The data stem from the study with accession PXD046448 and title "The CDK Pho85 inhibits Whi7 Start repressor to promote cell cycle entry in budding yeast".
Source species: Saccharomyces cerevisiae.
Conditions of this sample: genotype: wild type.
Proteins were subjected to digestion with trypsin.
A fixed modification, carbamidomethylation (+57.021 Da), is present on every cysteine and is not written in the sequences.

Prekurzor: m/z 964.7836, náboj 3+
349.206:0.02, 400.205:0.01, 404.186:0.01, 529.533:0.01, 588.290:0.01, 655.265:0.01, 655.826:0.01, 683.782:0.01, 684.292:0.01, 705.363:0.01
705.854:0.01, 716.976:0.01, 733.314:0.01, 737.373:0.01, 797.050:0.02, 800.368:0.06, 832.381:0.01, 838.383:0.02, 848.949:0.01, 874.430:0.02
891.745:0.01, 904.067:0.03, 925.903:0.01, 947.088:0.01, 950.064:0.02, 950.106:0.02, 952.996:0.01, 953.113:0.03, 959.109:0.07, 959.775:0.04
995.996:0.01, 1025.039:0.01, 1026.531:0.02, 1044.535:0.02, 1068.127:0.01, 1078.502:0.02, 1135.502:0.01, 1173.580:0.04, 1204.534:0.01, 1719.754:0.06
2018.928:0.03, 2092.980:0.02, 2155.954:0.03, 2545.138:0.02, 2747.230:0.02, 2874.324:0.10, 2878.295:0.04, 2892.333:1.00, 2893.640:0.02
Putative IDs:
* NWVERN(deam)SYSCSVVHEGLHNHHTTK | 0.70
* N(deam)WVERNSYSCSVVHEGLHNHHTTK | 0.15
The doubt is over which residue is modified.
Labelled peaks, assuming the first: y3 (349.206); b3 (400.205); y11++ (655.826); b11-H2O++ (683.782); y12++ (705.363); b12-H2O++ (733.314); y6 (737.373); b6 (800.368); y7 (874.430); parent-NH3+++ (959.109); y9-H2O (1026.531); y9 (1044.535); b18++ (1078.502); b19++ (1135.502); y10 (1173.580); b14 (1719.754); b17 (2018.928); y18 (2092.980); b18 (2155.954); parent (2892.333)